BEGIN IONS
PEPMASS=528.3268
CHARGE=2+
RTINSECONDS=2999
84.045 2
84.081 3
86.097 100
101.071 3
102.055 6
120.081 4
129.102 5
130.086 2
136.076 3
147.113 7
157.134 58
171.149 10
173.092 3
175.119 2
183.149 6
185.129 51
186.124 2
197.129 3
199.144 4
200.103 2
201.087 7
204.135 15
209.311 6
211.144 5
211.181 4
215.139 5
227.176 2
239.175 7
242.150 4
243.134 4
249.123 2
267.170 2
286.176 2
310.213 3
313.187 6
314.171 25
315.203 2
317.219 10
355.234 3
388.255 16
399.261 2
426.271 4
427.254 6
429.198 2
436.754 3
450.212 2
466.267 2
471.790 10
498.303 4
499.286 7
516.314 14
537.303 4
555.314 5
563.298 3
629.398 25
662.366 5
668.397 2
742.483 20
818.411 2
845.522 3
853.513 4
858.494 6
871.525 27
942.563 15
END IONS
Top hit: LAELLQALGK
ID confidence: 99%
Modified residues: none
Molecular formula: C48H86N12O14
Calculated monoisotopic mass: 1054.6386 Da
Error: +0.4 ppm
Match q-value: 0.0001
Residues whose order the peaks leave open: none
Peak identities: 84.045 imm E-H2O, 84.081 imm K-NH3, 86.097 imm L/I, 101.071 imm Q, 102.055 imm E, 129.102 y1-H2O, 130.086 y1-NH3, 147.113 y1, 157.134 a2, 173.092 int AE-CO, 185.129 b2, 186.124 y2-H2O, 200.103 int QA, 201.087 int AE, 204.135 y2, 215.139 int EL-CO, 227.176 int LL, 242.150 int LQ, 243.134 int EL, 286.176 a3, 313.187 int LQA, 314.171 b3, 315.203 y6++, 317.219 y3, 355.234 int LLQ, 388.255 y4, 399.261 a4, 426.271 int LLQA, 427.254 b4, 499.286 y5-NH3, 516.314 y5, 629.398 y6, 668.397 b6, 742.483 y7, 853.513 y8-H2O, 871.525 y8, 942.563 y9

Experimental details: Sampled organism(s): Synechocystis sp. PCC 6803 substr. GT-I. Sample conditions: strain: PCC 6803 substrain GT-I; material: cells; medium: BG-11; setting: turbidostat photobioreactor, artificial day-night light regime, 7% CO2. The proteins were cleaved with trypsin. Spectra were recorded on Q Exactive HF using HCD fragmentation.